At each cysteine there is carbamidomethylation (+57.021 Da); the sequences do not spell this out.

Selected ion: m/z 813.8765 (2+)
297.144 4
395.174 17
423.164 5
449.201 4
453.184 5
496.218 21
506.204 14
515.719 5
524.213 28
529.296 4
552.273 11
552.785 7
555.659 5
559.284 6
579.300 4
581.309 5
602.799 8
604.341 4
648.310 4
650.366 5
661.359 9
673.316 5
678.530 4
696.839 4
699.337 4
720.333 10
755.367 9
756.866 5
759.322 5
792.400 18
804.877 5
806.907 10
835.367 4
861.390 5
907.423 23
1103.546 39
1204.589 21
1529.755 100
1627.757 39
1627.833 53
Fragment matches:
  604.341 y6
  661.359 y7 +G
  792.400 y8 +M
  907.423 y9 +D
  1103.546 y11 +PV
  552.273 y11^2
  1204.589 y12 +T
  602.799 y12^2
  423.164 b4
  524.213 b5 +T
  720.333 b7 +PV
  835.367 b8 +D
  506.204 b5-H2O
  395.174 a4
  496.218 a5
  804.877 precursor-H2O^2
Assignment: AM(ox)GFTPVDMGSLASAR
ID confidence: 90%
Chemical formula: C68H111N19O23S2
Monoisotopic mass: 1625.7542 Da
Precursor error: -9.7 ppm
Bond coverage: 6 of 15
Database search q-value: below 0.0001
Protein: STEAP3 metalloreductase (STEAP3, A0A3Q1LPT9)
Position in protein: 237-252
Observed mass: 1625.738 Da
Order not shown by the fragments: A1-F4, P6-V7, S11-R16

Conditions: The sample was taken from Bos taurus. Protein cleavage by trypsin. Analysis was carried out on timsTOF.